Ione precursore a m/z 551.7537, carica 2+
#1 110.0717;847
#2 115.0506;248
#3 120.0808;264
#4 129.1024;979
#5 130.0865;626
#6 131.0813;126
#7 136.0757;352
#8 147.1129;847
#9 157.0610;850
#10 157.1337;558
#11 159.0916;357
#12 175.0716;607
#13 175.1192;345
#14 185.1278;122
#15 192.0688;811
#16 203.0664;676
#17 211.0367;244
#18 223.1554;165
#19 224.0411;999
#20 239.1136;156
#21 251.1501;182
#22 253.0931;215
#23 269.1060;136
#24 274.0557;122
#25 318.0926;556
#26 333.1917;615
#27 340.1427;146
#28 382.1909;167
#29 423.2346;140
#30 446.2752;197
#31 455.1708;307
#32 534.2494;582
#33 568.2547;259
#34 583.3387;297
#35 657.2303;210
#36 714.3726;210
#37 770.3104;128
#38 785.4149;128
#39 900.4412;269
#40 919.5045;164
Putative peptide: SDDAMHIWK - very strong
PTMs: none
Calculated mass: 1101.4913 Da
Mass error: +1.4 ppm
Bonds covered: 7 of 8
Protein: Aminomethyltransferase (gcvT, P54378)
Residues: 201-209
Organism: Bacillus subtilis
Neutral mass: 1101.493 Da
Order not fixed by the main ion series: S1-D2
Assigned peaks: 129.1024: y1-H2O | 110.0717: imm. H | 147.1129: y1 | 203.0664: b2 | 130.0865: y1-NH3 | 333.1917: y2 | 175.0716: a2 | 318.0926: b3 | 159.0916: imm. W | 455.1708: int. DAMH | 583.3387: y4 | 900.4412: y7 | 714.3726: y5 | 657.2303: b6 | 446.2752: y3 | 251.1501: int. HI | 382.1909: int. MHI | 223.1554: int. HI-CO | 340.1427: int. AMH | 269.1060: int. MH | 770.3104: b7 | 785.4149: y6

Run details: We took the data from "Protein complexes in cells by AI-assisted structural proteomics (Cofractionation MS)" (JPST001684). organism=Bacillus subtilis subsp. subtilis str. 168. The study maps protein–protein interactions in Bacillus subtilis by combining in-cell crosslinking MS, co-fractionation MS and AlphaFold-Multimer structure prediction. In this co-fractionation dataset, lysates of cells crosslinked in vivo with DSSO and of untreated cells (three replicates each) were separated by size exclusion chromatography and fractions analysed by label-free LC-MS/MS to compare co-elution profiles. B. subtilis 168 cells crosslinked in cell with DSSO or untreated, lysed, native size-exclusion co-fractionation, trypsin digestion, C18 cleanup; label-free LC-MS/MS on Q Exactive HF with Ultimate 3000, 90 min gradient; MaxQuant peak lists. The sample: strain: 168. Enzyme used for proteolysis: trypsin.